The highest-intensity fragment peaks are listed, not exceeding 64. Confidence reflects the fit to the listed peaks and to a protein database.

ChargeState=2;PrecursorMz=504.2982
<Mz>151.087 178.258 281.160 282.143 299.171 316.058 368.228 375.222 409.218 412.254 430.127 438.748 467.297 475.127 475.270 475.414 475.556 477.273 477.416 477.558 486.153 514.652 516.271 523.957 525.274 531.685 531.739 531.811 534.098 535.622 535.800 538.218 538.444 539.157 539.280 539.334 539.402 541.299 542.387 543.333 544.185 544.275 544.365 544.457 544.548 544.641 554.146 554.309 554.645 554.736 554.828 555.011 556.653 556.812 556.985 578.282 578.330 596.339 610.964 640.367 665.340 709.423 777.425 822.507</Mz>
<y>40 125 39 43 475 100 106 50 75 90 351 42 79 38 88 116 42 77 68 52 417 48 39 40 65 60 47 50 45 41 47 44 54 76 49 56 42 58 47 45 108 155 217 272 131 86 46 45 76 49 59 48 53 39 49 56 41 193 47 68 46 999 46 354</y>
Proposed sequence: NAILEVHVL (0.99)
Molecular formula: C46H78N12O13
Calculated monoisotopic mass: 1006.5811 Da
Protein match: Endoglin (ENG, P17813)
Protein positions: 59-67
Organism: Homo sapiens
Observed mass: 1006.582 Da
Order not fixed by the main ion series: N1-A2
Identified fragments: b3-H2O at 281.160 | b3-NH3 at 282.143 | b3 at 299.171 | y3 at 368.228 | b4 at 412.254 | b8²⁺ at 438.748 | y4 at 467.297 | b5 at 541.299 | y5-H2O at 578.330 | y5 at 596.339 | b6 at 640.367 | y6 at 709.423 | b7 at 777.425 | y7 at 822.507

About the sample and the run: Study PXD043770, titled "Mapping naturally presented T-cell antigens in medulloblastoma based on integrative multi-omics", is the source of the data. The specimen is from Homo sapiens. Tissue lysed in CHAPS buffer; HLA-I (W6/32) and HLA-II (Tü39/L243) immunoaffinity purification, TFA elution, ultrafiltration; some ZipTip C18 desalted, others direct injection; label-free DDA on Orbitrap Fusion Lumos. No enzymatic digestion preceded the measurement of these peptides. Spectra from Orbitrap Fusion Lumos, fragmentation method CID.